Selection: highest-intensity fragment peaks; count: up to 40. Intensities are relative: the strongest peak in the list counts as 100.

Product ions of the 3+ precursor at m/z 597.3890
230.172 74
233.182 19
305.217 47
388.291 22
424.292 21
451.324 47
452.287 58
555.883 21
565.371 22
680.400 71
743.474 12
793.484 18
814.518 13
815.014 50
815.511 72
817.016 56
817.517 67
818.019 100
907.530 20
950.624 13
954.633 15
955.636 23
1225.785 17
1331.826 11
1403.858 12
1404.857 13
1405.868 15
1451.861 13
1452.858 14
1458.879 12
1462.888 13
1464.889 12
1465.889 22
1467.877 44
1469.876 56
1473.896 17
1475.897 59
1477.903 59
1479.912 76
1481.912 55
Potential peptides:
1. [+304.2071]-FIK[+304.2071]GSTPK[+304.2071] (0.90)
Modifications: a TMTpro tag on the N-terminus, a TMTpro tag on K3 and a TMTpro tag on K8
Molecular formula: C65[13C]21H143N13[15N]6O20
Monoisotopic mass: 1789.1283 Da
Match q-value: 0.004
Protein match: CTD small phosphatase-like protein 2 (Ctdspl2, Q8BG15)
Protein positions: 55-62
Species: Mus musculus
Identified fragments: 305.217: tag ion, 424.292: a1, 451.324: y1, 452.287: b1, 565.371: b2, 793.484: y5, 1225.785: y6

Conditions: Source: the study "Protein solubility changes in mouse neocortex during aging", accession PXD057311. The sample derives from Mus musculus. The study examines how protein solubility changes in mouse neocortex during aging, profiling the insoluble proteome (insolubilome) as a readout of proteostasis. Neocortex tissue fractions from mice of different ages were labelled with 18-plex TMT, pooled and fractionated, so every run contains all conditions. Recorded for this sample: run type: fraction series; material: neocortex; fraction: basic pH fraction 42. Proteolysis was carried out with trypsin. The instrument in this experiment was Orbitrap Exploris 480; ions were fragmented by HCD.